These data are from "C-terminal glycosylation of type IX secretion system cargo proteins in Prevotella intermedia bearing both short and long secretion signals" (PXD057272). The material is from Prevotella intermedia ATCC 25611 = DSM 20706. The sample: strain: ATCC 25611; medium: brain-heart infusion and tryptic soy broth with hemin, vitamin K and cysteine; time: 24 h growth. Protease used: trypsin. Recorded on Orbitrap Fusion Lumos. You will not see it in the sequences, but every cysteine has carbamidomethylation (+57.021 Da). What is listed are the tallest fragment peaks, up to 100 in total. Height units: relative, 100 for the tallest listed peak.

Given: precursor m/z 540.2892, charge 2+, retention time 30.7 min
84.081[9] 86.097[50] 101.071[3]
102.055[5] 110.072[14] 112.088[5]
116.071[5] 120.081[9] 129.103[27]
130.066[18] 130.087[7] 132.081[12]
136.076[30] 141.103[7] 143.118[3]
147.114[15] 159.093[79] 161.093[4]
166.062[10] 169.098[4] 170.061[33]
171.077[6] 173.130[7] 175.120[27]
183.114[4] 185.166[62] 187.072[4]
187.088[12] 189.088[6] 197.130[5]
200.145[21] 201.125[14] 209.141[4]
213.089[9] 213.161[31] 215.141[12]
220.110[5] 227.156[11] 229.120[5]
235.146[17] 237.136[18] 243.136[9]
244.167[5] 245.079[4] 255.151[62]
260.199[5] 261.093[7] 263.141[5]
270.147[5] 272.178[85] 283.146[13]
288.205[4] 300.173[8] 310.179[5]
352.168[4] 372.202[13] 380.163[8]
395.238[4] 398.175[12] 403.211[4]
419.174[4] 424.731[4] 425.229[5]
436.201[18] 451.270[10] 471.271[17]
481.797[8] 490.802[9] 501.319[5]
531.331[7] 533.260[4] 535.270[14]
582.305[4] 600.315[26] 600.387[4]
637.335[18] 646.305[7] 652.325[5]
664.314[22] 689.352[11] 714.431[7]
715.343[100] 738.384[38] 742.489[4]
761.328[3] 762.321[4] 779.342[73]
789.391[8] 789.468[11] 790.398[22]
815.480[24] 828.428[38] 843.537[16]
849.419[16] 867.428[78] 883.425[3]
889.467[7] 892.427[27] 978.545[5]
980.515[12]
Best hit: VLETGEYIR
Conf.: 0.99
Mods: none
Formula: C48H78N12O16
Monoisotopic mass: 1078.5659 Da
Error: -1.9 ppm
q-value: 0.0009
Order taken from the database: G5-E6
Assigned peaks: 175.120 y(1) +R, 288.205 y(2) +I, 451.270 y(3) +Y, 637.335 y(5) +GE, 738.384 y(6) +T, 867.428 y(7) +E, 980.515 y(8) +L, 213.161 b(2) +VL, 849.419 y(7)-H2O, 185.166 a(2), 86.097 imm(L/I), 102.055 imm(E), 112.088 imm(R-NH3), 136.076 imm(Y)
Probable second peptide in the scan: WLDEVNM(+15.99)R, charge 2, m/z 539.75; its peaks: 300.173 b(2), 436.201 y(3), 535.270 y(4), 664.314 y(5), 779.342 y(6), 892.427 y(7)